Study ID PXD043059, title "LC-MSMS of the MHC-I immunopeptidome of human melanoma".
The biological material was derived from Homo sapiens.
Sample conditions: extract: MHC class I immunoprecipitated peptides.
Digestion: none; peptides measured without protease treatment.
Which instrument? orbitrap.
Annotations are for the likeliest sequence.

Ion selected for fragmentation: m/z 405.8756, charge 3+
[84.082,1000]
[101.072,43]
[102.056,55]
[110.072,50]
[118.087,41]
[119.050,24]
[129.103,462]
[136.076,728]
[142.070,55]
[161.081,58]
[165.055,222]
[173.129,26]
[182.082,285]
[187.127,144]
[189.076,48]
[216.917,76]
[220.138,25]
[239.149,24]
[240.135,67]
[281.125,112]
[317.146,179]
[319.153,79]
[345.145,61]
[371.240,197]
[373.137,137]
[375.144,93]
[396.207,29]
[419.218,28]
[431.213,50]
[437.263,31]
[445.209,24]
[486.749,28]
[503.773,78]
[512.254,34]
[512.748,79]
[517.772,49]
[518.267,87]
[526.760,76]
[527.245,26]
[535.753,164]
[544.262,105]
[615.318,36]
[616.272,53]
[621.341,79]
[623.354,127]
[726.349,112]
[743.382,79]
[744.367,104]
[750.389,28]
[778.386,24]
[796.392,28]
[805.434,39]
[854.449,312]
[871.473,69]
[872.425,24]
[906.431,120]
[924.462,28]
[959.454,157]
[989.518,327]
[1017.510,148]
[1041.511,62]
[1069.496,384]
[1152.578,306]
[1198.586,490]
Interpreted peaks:
m/z 84.08: immonium K-NH3
m/z 136.08: immonium Y
m/z 1069.50: y8-H2O
m/z 854.45: b7-NH3
m/z 182.08: y1
m/z 535.75: y8-NH3^2
m/z 959.45: y7
m/z 1017.51: b8-NH3
m/z 544.26: y8^2
m/z 744.37: y5
m/z 871.47: b7
m/z 240.14: b2-NH3
m/z 345.15: y2
m/z 616.27: y4
m/z 517.77: b8^2
m/z 101.07: immonium Q
m/z 872.43: y6
m/z 239.15: b2-H2O
First choice: KQSQKRDYY (prob. 99%)
Molecular formula: C53H82N16O17
Monoisotopic mass: 1214.6044 Da
Error: +0.5 ppm
Share of listed intensity explained: 45%
Organism: Homo sapiens
Measured neutral mass: 1214.605 Da